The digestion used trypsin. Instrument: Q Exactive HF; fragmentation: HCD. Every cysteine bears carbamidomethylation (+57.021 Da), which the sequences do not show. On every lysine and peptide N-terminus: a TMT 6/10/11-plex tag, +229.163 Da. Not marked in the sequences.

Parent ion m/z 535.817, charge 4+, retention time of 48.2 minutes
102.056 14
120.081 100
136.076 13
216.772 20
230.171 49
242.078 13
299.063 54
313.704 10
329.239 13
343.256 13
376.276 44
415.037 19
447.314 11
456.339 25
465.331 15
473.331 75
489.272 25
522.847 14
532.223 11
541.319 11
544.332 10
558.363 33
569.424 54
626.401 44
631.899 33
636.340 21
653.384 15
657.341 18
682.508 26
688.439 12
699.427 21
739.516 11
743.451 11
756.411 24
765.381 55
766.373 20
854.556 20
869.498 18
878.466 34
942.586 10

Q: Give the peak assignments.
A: {"376.28": "y(1)+ +K", "473.33": "y(2)+ +P", "465.33": "y(4)++ +KV", "522.85": "y(5)++ +D", "558.36": "y(6)++ +A", "631.90": "y(7)++ +F", "688.44": "y(8)++ +L", "329.24": "b(1)+ +V", "489.27": "b(2)+ +C", "636.34": "b(3)+ +F", "765.38": "b(4)+ +E", "878.47": "b(5)+ +L", "544.33": "ADK internal", "102.06": "immonium E", "120.08": "immonium F", "230.17": "tag ion"}

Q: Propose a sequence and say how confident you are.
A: VCFELFADKVPK - 99%

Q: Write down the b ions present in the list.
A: b1, b2, b3, b4 and b5.

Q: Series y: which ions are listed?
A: y1, y2, y4, y5, y6, y7 and y8.

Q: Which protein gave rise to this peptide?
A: Peptidyl-prolyl cis-trans isomerase A (Ppia, P10111), residues 20 to 31 (shared; other genes: 1).

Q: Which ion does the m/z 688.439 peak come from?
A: The annotation at m/z 688.439 is y(8)++, which stands for the last 8 residues (LFADKVPK), charge 2+.